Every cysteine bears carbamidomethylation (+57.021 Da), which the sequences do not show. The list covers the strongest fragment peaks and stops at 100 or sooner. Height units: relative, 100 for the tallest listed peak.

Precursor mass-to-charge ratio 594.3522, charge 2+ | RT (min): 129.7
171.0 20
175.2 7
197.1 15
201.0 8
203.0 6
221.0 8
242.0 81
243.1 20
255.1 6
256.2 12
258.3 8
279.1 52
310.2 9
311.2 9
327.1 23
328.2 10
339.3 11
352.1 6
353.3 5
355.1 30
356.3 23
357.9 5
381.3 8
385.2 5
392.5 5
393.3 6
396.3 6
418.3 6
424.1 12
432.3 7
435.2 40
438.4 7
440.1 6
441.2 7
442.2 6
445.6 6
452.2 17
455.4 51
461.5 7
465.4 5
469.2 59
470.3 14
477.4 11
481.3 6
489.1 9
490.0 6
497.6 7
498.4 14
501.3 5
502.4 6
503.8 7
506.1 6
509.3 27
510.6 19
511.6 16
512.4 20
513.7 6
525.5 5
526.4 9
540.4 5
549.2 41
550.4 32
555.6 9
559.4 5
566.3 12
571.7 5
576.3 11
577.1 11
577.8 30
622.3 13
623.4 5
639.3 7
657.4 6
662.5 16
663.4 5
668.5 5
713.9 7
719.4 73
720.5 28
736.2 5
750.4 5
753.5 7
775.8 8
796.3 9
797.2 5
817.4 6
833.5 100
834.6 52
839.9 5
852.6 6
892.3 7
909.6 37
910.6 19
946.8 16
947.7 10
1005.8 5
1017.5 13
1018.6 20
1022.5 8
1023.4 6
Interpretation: VAALNGLNRLF
Estimated probability: 99%
Molecular formula: C54H90N16O14 | Precursor mass error: +6.4 ppm | Backbone bonds with an ion: 9 of 10 | Protein: Soluble pyridine nucleotide transhydrogenase (sthA, Q8X727) | Protein's organism: Escherichia coli | Precursor neutral mass: 1186.690 Da | Stretches of unproven order: V1-A2
Identified fragments: b2 at 171.0, b3 at 242.0, y2 at 279.1, a4 at 327.1, b4 at 355.1, y3-NH3 at 418.3, y3 at 435.2, a5 at 441.2, b5-NH3 at 452.2, b9 2+ at 455.4, b5 at 469.2, b5 M+1 at 470.3, y9 2+ or b6-NH3 at 509.3, y4 at 549.2, b7-NH3 at 622.3, b7-NH3 M+1 at 623.4, b7 at 639.3, y5 at 662.5, y5 M+1 at 663.4, y6 at 719.4, y6 M+1 at 720.5, y7 at 833.5, y7 M+1 at 834.6, b9 at 909.6, b9 M+1 at 910.6, y9 at 1017.5, b10 at 1022.5, b10 M+1 at 1023.4

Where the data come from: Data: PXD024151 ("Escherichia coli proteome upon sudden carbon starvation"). The biological material was derived from Escherichia coli. Experimental condition: material: cells. Cleavage enzyme: trypsin. The measurements used LTQ Orbitrap Elite as the mass spectrometer and CID for fragmentation. MS2 resolution: low (0.5 m/z tolerance).